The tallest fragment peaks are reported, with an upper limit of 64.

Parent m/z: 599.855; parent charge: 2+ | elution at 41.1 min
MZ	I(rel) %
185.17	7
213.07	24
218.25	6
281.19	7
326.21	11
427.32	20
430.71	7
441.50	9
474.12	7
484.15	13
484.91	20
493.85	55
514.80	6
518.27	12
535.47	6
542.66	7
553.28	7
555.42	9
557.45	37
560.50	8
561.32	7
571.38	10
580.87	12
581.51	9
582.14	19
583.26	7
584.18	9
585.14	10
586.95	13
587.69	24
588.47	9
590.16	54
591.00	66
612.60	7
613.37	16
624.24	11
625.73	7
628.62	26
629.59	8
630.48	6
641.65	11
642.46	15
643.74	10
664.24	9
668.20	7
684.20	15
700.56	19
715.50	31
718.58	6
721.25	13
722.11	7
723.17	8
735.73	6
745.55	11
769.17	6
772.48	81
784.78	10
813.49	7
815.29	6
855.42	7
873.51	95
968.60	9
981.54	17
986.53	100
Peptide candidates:
1. IVITGSAPLEAK - very strong
Formula: C54H95N13O17 | Cleavages seen: 7 of 11 | Observed mass: 1197.695 Da | Residues the ladder does not order: I1-V2, P8-E10, A11-K12
Explained peaks: 185.17 = a2; 213.07 = b2; 218.25 = y2; 326.21 = b3; 427.32 = b4; 484.15 = b5; 493.85 = y10²⁺; 553.28 = b6-H2O; 557.45 = y5; 571.38 = b6; 591.00 = p-H2O²⁺; 628.62 = y6; 629.59 = y6 iso1; 642.46 = b7; 715.50 = y7; 772.48 = y8; 855.42 = y9-H2O; 873.51 = y9; 968.60 = y10-H2O; 981.54 = b10; 986.53 = y10

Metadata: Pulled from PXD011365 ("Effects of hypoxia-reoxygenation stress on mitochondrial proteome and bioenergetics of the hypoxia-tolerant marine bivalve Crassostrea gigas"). Taxonomy: Magallana gigas. The study asks how hypoxia-reoxygenation stress changes mitochondrial function and the mitochondrial proteome and phosphoproteome of the hypoxia-tolerant Pacific oyster. Gill mitochondria from oysters exposed to normoxia (control), 24 h hypoxia, or hypoxia followed by 1 h reoxygenation were analysed. Total mitochondrial proteome (n=3 per condition) and phosphoprotein-enriched fractions (n=5 per condition) were measured. Conditions of this sample: material: gill mitochondria. Digestion was done with trypsin. Fragmented using CID. Fragments were measured at unit resolution, so match them within 0.5 m/z.